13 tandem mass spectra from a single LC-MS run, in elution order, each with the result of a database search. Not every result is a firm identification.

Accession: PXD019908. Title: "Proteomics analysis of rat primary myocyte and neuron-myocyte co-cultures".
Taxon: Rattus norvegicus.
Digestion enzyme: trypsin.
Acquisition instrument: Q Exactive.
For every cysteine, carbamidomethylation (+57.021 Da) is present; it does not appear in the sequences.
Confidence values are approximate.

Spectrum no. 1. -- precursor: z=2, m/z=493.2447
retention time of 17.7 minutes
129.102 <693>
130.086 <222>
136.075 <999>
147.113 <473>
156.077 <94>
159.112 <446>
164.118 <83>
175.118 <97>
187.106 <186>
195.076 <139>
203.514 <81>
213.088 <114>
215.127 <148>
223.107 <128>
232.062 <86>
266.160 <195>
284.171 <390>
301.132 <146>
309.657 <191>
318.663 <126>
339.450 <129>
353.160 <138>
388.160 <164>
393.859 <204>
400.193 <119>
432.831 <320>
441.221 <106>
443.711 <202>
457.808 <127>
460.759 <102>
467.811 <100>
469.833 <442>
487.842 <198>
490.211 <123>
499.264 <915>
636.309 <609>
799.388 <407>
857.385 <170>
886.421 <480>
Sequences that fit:
- VSYHSQHK 99%
Mods: none; Formula: C43H64N14O13; Calculated monoisotopic mass: 984.4777 Da; Matched intensity: 69%; Protein match: Extracellular sulfatase (Sulf2, A0A8I6A3G4); Species: Rattus norvegicus
Ion assignments:
ion	m/z
y1	147.113
y2	284.171
y4	499.264
y5	636.309
y5(2+)	318.663
y6	799.388
y6(2+)	400.193
y7	886.421
y7(2+)	443.711
b2	187.106
y1-H2O	129.102
y1-NH3	130.086
y2-H2O	266.160
y5-H2O(2+)	309.657
a2	159.112
internal SYH	388.160
internal HSQH	490.211
imm. Y	136.075

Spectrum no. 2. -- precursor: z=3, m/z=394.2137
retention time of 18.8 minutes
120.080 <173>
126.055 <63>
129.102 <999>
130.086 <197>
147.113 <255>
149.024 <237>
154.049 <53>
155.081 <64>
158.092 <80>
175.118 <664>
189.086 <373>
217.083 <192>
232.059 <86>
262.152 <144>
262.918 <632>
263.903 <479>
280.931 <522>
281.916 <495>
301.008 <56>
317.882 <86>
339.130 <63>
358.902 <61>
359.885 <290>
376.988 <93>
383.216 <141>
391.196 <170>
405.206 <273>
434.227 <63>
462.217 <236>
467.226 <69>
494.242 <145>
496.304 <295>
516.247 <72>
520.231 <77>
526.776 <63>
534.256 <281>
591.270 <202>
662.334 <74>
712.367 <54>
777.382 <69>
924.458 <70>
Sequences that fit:
- KKDSVTAFER 50%
- another sequence or form 50%
Ion assignments:
ion	m/z
y1	175.118
y7(2+)	405.206
y8	924.458
y9(2+)	526.776
b2(2+)	129.102
y1-NH3	158.092
imm. F	120.080

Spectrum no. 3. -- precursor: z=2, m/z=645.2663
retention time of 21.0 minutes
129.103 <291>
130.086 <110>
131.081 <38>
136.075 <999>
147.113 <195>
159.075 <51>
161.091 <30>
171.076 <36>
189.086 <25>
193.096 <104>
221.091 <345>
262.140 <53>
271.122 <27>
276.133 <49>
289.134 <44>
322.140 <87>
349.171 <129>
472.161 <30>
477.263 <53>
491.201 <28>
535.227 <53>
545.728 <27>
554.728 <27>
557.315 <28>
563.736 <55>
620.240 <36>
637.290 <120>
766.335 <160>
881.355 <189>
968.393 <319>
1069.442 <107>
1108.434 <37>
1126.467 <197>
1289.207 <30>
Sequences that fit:
- YGTSDECKSDK 99%
Mods: only the fixed ones; Formula: C51H80N14O23S; Calculated monoisotopic mass: 1288.5241 Da; Matched intensity: 93%
Ion assignments:
ion	m/z
y1	147.113
y2	262.140
y3	349.171
y4	477.263
y5	637.290
y6	766.335
y7	881.355
y8	968.393
y9	1069.442
y9(2+)	535.227
y10	1126.467
y10(2+)	563.736
b2	221.091
b3	322.140
y1-H2O	129.103
y1-NH3	130.086
y10-H2O(2+)	554.728
a2	193.096
internal GT-CO	131.081
internal GT	159.075
internal TS-CO	161.091
internal TS-H2O	171.076
internal TS	189.086
internal CK	289.134
imm. Y	136.075

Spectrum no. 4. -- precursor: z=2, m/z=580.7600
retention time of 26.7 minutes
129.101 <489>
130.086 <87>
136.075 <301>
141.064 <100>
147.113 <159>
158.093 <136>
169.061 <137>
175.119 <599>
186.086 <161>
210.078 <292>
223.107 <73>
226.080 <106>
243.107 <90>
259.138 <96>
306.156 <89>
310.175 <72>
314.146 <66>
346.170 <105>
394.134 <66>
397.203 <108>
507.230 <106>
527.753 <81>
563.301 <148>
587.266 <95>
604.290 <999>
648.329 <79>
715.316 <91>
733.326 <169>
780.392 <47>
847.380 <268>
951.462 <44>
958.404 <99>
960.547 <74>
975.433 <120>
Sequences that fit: no reliable match

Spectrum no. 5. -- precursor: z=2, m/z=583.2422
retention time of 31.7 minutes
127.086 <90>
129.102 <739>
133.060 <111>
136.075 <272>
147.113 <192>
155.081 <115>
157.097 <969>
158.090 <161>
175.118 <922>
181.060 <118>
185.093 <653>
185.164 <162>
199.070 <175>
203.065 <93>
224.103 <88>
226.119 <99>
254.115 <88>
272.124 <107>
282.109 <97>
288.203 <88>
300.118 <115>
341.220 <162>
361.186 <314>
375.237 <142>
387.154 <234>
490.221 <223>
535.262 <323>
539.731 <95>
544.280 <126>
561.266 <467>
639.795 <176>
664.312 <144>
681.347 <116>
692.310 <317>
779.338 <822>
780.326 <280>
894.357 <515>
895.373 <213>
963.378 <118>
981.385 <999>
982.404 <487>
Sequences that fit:
- SPSDSMAEGER 99%
Mods: none; Formula: C44H72N14O21S; Calculated monoisotopic mass: 1164.4717 Da; Matched intensity: 62%
Ion assignments:
ion	m/z
y1	175.118
y3	361.186
y4	490.221
y5	561.266
y6	692.310
y7	779.338
y8	894.357
y9	981.385
y10(2+)	539.731
b2	185.093
b3	272.124
b4	387.154
y1-NH3	158.090
y9-H2O	963.378
b3-H2O	254.115
a2	157.097
internal SD	203.065
internal PSD-H2O	282.109
internal PSD	300.118

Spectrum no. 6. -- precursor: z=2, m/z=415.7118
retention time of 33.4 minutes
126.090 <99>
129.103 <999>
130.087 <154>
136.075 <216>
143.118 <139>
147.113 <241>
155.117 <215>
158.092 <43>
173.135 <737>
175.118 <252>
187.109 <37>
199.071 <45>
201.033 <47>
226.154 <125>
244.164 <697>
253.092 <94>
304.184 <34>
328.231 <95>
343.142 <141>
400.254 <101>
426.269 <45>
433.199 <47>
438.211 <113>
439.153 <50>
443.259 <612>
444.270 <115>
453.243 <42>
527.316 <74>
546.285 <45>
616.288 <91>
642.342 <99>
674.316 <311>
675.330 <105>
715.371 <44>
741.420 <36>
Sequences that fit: unknown

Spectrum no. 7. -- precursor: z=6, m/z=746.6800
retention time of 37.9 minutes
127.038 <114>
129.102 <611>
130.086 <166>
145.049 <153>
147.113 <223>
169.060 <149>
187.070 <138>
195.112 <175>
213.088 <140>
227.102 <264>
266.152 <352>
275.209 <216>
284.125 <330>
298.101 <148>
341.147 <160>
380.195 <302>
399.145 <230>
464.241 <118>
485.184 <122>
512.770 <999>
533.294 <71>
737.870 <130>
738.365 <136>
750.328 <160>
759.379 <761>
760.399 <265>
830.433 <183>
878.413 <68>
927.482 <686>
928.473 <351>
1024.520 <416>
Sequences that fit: no peptide assigned

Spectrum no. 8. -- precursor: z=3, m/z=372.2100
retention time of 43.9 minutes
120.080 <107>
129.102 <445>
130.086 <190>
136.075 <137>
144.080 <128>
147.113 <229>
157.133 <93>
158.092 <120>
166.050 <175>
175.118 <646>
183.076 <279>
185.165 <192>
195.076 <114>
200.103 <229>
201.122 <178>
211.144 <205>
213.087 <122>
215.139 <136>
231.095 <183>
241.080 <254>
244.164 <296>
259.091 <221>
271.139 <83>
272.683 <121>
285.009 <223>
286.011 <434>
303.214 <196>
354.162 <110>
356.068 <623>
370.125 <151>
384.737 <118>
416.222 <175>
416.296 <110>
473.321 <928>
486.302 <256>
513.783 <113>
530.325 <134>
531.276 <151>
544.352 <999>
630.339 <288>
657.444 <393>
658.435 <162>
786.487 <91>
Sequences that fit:
- AQEELAGLKR 99%
Mods: none; Formula: C47H83N15O16; Calculated monoisotopic mass: 1113.6142 Da; Matched intensity: 46%; Protein match: Ankycorbin (Rai14, Q5U312); Species: Rattus norvegicus
Ion assignments:
ion	m/z
y1	175.118
y2	303.214
y3	416.296
y4	473.321
y5	544.352
y5(2+)	272.683
y6	657.444
y7	786.487
b2	200.103
y1-NH3	158.092
y7-H2O(2+)	384.737
y9-NH3(2+)	513.783
b2-NH3	183.076
internal EE-H2O	241.080
internal EE	259.091

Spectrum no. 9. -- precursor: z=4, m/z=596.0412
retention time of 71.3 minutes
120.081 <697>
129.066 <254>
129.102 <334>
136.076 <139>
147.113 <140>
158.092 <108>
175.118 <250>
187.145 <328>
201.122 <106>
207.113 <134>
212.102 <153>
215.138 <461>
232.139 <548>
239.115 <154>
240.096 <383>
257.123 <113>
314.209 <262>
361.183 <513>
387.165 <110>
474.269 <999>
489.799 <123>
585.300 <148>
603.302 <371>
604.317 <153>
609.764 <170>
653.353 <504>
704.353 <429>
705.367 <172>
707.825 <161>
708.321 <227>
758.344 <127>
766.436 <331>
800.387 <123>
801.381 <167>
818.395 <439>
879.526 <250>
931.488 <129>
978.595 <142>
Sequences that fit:
- QQFSGIDEHGHLTINTELEGR 90%
Mods: none; Formula: C101H157N31O36; Calculated monoisotopic mass: 2380.1408 Da; Matched intensity: 64%; Protein match: Nidogen 1 (Nid1, F1LM84); Species: Rattus norvegicus
Ion assignments:
ion	m/z
y1	175.118
y2	232.139
y3	361.183
y4	474.269
y5	603.302
y6	704.353
y7	818.395
y8	931.488
b2	257.123
y1-NH3	158.092
y5-H2O	585.300
y7-H2O	800.387
b2-H2O	239.115
b2-NH3	240.096
b3-NH3	387.165
b7-H2O	758.344
b11-H2O(2+)	609.764
internal LT-CO	187.145
internal LT	215.138
imm. F	120.081

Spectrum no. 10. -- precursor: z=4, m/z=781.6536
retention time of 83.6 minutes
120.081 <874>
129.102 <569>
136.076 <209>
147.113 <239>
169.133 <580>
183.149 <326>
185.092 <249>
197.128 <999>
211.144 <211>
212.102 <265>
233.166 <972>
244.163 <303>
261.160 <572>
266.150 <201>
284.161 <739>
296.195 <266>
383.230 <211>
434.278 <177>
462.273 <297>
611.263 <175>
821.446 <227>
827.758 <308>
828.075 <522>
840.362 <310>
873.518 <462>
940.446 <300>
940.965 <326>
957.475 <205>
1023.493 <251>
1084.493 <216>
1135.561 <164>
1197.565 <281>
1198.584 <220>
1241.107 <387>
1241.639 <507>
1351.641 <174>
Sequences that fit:
- FLSPVVPNYDNVHPNYHKEPFLQQLK 60%
- another sequence or form 40%
Ion assignments:
ion	m/z
y1	147.113
y7	873.518
y13(2+)	821.446
y18(2+)	1135.561
y20(2+)	1241.107
y20(3+)	827.758
b2	261.160
y1-H2O	129.102
a2	233.166
internal SPV-H2O	266.150
internal SPV	284.161
internal PVV	296.195
internal SPVV	383.230
imm. F	120.081
imm. Y	136.076

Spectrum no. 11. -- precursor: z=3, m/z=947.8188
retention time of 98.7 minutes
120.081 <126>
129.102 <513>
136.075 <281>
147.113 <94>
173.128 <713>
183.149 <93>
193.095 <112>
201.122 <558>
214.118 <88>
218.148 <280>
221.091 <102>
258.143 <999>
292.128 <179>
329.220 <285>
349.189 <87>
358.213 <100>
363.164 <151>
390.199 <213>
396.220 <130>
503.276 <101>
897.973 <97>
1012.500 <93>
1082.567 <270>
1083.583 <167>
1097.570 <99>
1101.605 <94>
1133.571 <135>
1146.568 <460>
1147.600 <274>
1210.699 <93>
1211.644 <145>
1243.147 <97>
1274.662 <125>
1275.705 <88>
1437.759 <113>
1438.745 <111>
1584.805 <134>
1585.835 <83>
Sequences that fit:
- SLGVGYAAVDNPIFYKPNTAM[Oxidation]LLGDAK 99%
Mods: oxidation on M21; Formula: C129H201N31O39S; Calculated monoisotopic mass: 2840.4419 Da; Matched intensity: 76%; Protein match: proton-translocating NAD(P)(+) transhydrogenase (Nnt, A0A8I6A0P0); Species: Rattus norvegicus
Ion assignments:
ion	m/z
y1	147.113
y2	218.148
y4	390.199
y5	503.276
y11	1146.568
y12	1274.662
y13	1437.759
y14	1584.805
y16(2+)	897.973
y18(2+)	1012.500
y20(2+)	1097.570
y23(2+)	1243.147
b2	201.122
b3	258.143
y1-H2O	129.102
b5-H2O	396.220
a2	173.128
internal GY-CO	193.095
internal GVG	214.118
internal GY	221.091
internal GYA	292.128
internal PIF	358.213
internal GYAA	363.164
imm. F	120.081
imm. Y	136.075

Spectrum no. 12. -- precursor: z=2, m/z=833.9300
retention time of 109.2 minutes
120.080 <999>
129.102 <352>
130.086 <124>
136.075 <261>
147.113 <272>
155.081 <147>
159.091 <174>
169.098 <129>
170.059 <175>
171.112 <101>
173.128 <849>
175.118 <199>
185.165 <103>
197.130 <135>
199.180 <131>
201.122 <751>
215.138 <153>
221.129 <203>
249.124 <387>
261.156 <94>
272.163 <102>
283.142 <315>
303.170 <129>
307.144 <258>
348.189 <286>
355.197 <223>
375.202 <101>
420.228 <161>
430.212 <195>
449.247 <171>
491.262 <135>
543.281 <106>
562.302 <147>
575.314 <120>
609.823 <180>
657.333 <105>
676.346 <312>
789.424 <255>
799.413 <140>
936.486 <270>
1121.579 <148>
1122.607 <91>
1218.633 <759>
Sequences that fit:
- SLFTPGQFINAALCK 99%
Mods: only the fixed ones; Formula: C76H119N19O21S; Calculated monoisotopic mass: 1665.8549 Da; Matched intensity: 75%; Protein match: Nucleoporin 160 (Nup160, D3ZBL6); Species: Rattus norvegicus
Ion assignments:
ion	m/z
y1	147.113
y2	307.144
y3	420.228
y4	491.262
y5	562.302
y6	676.346
y7	789.424
y8	936.486
y10	1121.579
y11	1218.633
y11(2+)	609.823
b2	201.122
b3	348.189
b4	449.247
y1-H2O	129.102
y1-NH3	130.086
a2	173.128
internal PG	155.081
internal FT-CO	221.129
internal FT	249.124
internal PGQ	283.142
internal FIN	375.202
internal PGQF	430.212
internal PGQFIN	657.333
imm. F	120.080

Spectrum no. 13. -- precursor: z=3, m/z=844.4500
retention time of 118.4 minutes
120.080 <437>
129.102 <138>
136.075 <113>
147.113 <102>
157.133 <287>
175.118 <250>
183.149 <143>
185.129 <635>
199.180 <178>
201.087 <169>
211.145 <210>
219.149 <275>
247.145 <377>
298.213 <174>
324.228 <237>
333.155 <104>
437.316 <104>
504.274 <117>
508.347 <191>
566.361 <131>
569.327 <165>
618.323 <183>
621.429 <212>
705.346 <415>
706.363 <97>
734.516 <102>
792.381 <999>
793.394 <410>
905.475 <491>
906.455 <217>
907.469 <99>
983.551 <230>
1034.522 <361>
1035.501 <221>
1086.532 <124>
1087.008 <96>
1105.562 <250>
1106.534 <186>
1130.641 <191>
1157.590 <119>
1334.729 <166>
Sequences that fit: unassigned